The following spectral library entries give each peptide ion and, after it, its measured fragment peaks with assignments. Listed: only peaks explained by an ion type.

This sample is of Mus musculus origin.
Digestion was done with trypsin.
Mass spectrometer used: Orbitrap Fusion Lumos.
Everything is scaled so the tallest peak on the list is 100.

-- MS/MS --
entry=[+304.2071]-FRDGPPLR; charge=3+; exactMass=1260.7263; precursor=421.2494
112.09	11.0 imm. R-17
120.08	49.8 imm. F
158.09	19.8 y1-17
175.12	100.0 y1
305.21	49.0 whole tag
368.23	11.0 y3-17
385.26	32.8 y3
439.25	13.0 b5^2+
452.28	14.3 b1
465.28	9.2 y4-17
482.31	21.5 y4
522.30	9.4 y5-17
539.33	89.4 y5
654.36	18.7 y6
723.41	11.0 b3
763.40	8.6 b4-17
780.43	71.6 b4
793.43	13.6 y7-17
Estimated confidence: 0.99